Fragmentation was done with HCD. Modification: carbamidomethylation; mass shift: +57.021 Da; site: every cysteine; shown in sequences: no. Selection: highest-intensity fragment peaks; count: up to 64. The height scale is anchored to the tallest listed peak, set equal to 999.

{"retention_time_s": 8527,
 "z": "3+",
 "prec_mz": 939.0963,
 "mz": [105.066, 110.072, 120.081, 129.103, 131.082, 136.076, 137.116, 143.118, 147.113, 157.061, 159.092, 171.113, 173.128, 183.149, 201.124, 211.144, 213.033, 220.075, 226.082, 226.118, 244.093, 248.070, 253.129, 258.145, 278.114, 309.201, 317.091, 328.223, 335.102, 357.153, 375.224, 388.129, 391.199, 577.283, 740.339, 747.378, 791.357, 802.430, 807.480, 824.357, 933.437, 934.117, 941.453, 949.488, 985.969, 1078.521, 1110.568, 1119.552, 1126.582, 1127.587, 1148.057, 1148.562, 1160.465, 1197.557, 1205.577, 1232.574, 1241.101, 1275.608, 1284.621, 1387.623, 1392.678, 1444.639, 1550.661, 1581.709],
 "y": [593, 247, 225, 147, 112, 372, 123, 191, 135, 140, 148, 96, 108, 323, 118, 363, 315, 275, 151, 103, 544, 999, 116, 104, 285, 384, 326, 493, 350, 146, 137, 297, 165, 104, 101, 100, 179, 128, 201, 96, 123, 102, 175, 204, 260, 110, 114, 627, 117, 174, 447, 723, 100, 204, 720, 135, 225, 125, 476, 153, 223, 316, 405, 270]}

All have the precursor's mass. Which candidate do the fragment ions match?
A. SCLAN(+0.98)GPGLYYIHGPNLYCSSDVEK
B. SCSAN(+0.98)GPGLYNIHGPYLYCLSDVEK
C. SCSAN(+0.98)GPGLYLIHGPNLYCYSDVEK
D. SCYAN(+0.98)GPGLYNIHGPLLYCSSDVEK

SCSAN(+0.98)GPGLYLIHGPNLYCYSDVEK, choice C. Totals of matched b and y ions: 6 for A, 11 for B, 16 for C and 6 for D.

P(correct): 0.99
Marked peaks: 147.11 y1; 375.22 y3; 577.28 y5; 740.34 y6; 1387.62 y11; 1444.64 y12; 1581.71 y13; 791.36 y13 2+; 985.97 y16 2+; 1119.55 y19 2+; 1148.06 y20 2+; 1205.58 y21 2+; 1241.10 y22 2+; 1284.62 y23 2+; 248.07 b2; 335.10 b3; 129.10 y1-H2O; 258.15 y2-H2O; 1232.57 y22-NH3 2+; 1275.61 y23-H2O 2+; 317.09 b3-H2O; 388.13 b4-H2O; 220.08 a2; 143.12 internal-GL-CO; 171.11 internal-GL; 244.09 internal-AN(+0.98)G; 391.20 internal-NLY; 110.07 H immonium; 136.08 Y immonium; 1148.56 y20 2+ iso1